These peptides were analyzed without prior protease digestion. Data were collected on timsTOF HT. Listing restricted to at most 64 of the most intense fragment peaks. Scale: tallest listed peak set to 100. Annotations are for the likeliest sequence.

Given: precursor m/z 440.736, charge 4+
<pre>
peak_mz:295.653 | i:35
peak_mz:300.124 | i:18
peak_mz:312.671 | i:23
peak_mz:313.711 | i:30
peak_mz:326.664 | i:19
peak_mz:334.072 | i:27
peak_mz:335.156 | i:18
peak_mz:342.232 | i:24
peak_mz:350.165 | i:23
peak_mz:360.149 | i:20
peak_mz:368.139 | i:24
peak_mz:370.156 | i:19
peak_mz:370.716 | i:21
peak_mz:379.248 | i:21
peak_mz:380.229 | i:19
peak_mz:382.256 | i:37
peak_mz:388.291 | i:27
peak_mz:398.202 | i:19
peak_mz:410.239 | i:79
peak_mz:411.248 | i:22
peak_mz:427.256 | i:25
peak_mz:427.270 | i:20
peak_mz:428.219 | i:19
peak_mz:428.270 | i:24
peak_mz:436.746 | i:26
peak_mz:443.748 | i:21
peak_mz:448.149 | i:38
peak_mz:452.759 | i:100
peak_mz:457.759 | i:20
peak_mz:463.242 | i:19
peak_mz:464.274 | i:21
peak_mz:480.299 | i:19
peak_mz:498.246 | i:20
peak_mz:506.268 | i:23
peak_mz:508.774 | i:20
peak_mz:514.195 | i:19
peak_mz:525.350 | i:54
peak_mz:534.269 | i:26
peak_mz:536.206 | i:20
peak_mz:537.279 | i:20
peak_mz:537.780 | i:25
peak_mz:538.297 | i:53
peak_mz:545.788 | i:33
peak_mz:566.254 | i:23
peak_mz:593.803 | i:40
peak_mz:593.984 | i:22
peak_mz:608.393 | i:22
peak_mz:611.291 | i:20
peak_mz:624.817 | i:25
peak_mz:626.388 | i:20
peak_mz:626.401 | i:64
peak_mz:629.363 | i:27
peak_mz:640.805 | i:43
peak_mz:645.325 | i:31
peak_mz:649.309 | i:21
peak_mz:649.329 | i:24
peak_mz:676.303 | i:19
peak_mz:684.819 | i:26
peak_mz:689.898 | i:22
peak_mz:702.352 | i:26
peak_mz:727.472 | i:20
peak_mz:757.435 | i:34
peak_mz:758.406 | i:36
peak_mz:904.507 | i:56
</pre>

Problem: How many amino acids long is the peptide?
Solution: The peptide has 15 residues.

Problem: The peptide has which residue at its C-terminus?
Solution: K (lysine).

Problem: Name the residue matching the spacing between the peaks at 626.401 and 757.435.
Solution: For a gap of 131.034, the match is methionine (M), with residue mass 131.040.

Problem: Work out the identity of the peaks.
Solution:
y_3 +KLK	388.291
y_4 +H	525.350
y_5 +T	626.401
y_6 +M	757.435
y_7 +F	904.507
y_7²⁺	452.759
y_9²⁺ +GE	545.788
y_12²⁺ +AQN	702.352
y_5-H2O	608.393
y_7-H2O²⁺	443.748
y_9-NH3²⁺	537.279
y_10-H2O²⁺	593.803
b_4-H2O	410.239
b_5-H2O	538.297
int. MTH	370.156
int. HKL	379.248
int. MTHK	498.246
y_9-NH3²⁺ 13C	537.780

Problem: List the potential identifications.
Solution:
* EVKAQNGEFMTHKLK, probability 99%

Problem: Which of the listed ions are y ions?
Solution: y3, y4, y5, y6, y7, y9 and y12.

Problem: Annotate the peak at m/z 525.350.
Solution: m/z 525.350, ion y_4, the last 4 residues (HKLK), charge 1+.